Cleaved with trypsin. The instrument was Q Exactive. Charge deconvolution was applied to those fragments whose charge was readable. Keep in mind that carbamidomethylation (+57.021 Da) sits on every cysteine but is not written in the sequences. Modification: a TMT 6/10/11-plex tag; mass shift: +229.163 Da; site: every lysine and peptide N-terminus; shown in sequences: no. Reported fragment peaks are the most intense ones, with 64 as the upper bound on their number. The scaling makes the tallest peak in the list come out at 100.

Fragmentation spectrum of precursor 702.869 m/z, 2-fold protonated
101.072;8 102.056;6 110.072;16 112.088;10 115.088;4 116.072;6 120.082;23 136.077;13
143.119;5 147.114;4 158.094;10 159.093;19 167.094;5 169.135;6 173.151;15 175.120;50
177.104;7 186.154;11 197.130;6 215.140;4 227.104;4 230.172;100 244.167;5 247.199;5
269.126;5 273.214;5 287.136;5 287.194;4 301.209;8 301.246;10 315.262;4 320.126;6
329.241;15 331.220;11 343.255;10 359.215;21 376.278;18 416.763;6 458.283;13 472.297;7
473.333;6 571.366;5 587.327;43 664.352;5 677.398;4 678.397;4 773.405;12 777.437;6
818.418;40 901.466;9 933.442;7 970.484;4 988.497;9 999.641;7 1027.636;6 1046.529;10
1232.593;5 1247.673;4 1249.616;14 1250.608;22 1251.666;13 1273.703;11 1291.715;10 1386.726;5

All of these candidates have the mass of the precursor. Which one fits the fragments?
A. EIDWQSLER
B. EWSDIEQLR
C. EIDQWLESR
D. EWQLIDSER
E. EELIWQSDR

A: EIDWQSLER.

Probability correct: 99%
Labelled peaks:
m/z 101.072: immonium Q
m/z 102.056: immonium E
m/z 112.088: immonium R-NH3
m/z 158.094: y1-NH3
m/z 159.093: immonium W
m/z 175.120: y1
m/z 230.172: whole tag
m/z 287.136: y2-NH3
m/z 331.220: a1
m/z 359.215: b1
m/z 472.297: b2
m/z 587.327: b3
m/z 773.405: b4
m/z 818.418: y6
m/z 901.466: b5
m/z 933.442: y7
m/z 970.484: b6-H2O
m/z 988.497: b6
m/z 1046.529: y8